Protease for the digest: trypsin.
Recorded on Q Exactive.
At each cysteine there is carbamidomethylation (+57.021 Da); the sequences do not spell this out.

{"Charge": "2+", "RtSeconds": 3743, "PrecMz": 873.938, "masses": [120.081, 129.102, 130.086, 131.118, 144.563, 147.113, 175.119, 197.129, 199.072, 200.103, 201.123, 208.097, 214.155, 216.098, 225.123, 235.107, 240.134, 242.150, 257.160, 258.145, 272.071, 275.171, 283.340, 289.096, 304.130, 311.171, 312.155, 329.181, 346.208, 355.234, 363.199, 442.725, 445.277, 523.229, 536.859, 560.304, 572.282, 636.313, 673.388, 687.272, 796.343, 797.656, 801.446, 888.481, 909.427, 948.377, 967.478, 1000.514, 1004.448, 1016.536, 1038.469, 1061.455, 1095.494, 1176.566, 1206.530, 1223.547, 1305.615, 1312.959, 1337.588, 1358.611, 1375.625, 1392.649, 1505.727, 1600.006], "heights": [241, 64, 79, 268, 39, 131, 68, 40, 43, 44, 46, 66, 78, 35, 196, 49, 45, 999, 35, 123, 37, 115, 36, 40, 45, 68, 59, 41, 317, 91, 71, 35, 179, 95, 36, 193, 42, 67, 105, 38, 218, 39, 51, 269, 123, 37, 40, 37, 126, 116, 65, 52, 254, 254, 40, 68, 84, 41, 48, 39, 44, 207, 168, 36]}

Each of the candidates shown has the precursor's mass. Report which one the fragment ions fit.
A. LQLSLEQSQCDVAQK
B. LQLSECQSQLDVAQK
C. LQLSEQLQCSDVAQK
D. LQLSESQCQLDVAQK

Answer: B, LQLSECQSQLDVAQK.

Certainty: secure, 99%
Labelled peaks: b2 = 242.150; y3 = 346.208; y8 = 888.481; y10 = 1176.566; y12 = 1392.649; b2-NH3 = 225.123; y5 = 560.304; y4 = 445.277; y13 = 1505.727; y1 = 147.113; y2-NH3 = 258.145; y9 = 1016.536; y2 = 275.171; y6 = 673.388; b3 = 355.234; y11 = 1305.615; y1-NH3 = 130.086; a2 = 214.155; y1-H2O = 129.102; y7 = 801.446; int. LS = 201.123; y12-NH3 = 1375.625; int. AQ = 200.103; y3-NH3 = 329.181; int. CQ = 289.096; int. QS = 216.098; y2-H2O = 257.160